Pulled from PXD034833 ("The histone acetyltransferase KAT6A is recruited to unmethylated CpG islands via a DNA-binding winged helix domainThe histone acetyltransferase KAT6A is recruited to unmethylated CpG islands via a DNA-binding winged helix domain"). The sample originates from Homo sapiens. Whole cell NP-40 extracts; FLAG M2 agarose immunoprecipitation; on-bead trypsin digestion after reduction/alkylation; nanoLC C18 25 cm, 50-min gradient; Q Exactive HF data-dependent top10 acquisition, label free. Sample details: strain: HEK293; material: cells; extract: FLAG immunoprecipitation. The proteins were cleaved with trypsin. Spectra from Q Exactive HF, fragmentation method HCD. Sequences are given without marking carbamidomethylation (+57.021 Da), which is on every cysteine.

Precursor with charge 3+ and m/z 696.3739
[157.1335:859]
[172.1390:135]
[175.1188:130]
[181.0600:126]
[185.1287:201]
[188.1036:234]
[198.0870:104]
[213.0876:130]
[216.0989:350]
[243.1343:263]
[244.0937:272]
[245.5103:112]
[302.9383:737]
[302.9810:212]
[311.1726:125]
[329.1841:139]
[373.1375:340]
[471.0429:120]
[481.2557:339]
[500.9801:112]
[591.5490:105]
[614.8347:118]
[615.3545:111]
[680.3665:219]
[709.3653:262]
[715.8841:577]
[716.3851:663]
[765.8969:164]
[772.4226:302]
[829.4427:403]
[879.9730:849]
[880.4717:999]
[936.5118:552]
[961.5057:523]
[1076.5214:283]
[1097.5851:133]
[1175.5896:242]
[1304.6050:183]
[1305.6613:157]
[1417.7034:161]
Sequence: NTLTNIAMRPGLEGYALPR
Match confidence: 0.90
Theoretical neutral mass: 2086.0993 Da
Precursor mass error: +0.3 ppm
Explained intensity: 48%
Bond coverage: 8 of 18
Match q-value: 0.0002
Protein: DNA replication licensing factor MCM5 (MCM5, P33992)
Protein's organism: Homo sapiens
Order not fixed by the main ion series: N1-T2, R9-P18
Explained peaks: y(1) (175.1188) | a(2) (188.1036) | b(2)-H2O (198.0870) | b(2) (216.0989) | b(3)-H2O (311.1726) | b(3) (329.1841) | y(11)^2+ (614.8347) | y(12)^2+ (680.3665) | y(13)^2+ (715.8841) | y(13)^2+ 13C (716.3851) | y(14)^2+ (772.4226) | y(15)^2+ (829.4427) | y(16)^2+ (879.9730) | y(16)^2+ 13C (880.4717) | y(17)^2+ (936.5118)